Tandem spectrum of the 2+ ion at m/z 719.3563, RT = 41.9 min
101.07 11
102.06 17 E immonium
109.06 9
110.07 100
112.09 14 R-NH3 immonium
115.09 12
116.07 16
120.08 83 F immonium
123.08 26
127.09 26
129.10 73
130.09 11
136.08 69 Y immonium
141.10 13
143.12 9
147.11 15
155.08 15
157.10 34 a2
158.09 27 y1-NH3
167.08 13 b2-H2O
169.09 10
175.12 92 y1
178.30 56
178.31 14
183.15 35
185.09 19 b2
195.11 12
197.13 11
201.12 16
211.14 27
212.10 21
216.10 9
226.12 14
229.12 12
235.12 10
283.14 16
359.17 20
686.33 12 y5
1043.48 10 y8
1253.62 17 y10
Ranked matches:
1) SPPLVEESYFNR (prob. 0.90)
Formula: C65H96N16O21 | Calculated mass: 1436.6936 Da | Precursor mass error: +3.1 ppm | Share of listed intensity explained: 40% | Backbone bonds with an ion: 4 of 11 | Organism: Scylla paramamosain | Measured neutral mass: 1436.698 Da | Order not shown by the fragments: S1-P2, P3-L4, V5-E7, S8-N11

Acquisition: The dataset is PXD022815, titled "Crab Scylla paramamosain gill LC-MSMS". The sample originates from Scylla paramamosain. Enzymatic digestion was performed using trypsin. Spectra were recorded on Orbitrap Fusion Lumos using HCD fragmentation.